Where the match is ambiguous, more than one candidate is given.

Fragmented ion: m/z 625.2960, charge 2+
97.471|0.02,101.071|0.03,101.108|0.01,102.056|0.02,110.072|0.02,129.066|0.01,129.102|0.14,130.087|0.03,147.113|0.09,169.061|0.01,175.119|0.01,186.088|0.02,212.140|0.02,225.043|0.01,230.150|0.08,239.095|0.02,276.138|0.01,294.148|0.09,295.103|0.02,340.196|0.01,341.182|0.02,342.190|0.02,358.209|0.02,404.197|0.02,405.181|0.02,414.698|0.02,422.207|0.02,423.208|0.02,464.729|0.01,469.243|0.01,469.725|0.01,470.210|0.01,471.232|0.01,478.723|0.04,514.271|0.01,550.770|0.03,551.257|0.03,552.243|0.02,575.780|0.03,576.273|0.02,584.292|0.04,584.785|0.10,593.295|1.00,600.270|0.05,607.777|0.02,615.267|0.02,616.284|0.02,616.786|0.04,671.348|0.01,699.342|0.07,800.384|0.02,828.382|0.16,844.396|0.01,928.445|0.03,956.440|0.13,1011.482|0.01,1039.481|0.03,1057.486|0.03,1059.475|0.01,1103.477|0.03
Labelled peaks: 147.113 y1 +K, 294.148 y2 +M(ox), 422.207 y3 +Q, 551.257 y4 +E, 186.088 b2 +GQ, 342.190 b3 +R, 471.232 b4 +E, 600.270 b5 +E, 699.342 b6 +V, 828.382 b7 +E, 414.698 b7²⁺, 956.440 b8 +Q, 478.723 b8²⁺, 1103.477 b9 +M(ox), 552.243 b9²⁺, 129.102 y1-H2O, 130.087 y1-NH3, 230.150 y2-CH4SO, 276.138 y2-H2O, 358.209 y3-CH4SO, 404.197 y3-H2O, 405.181 y3-NH3, 844.396 y7-CH4SO, 169.061 b2-NH3, 469.725 b8-H2O²⁺, 470.210 b8-NH3²⁺, 1039.481 b9-CH4SO, 671.348 a6, 800.384 a7, 928.445 a8, 593.295 prec-CH4SO²⁺, 616.284 prec-H2O²⁺, 616.786 prec-NH3²⁺, 101.071 Imm-Q, 101.108 Imm-K, 102.056 Imm-E
Sequence: GQREEVEQM(ox)K (99%)
Modified residues: oxidation on M9; Monoisotopic mass: 1248.5769 Da; Error: +0.5 ppm; Intensity explained: 81%; Backbone bonds with an ion: 8 of 9; Protein: Hsp70-binding protein 1 (HSPBP1, Q9NZL4); Location: 85-94; Order not fixed by the main ion series: G1-Q2

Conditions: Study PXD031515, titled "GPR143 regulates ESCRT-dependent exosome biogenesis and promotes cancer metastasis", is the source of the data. Species: Homo sapiens. The peptides were measured on Q Exactive.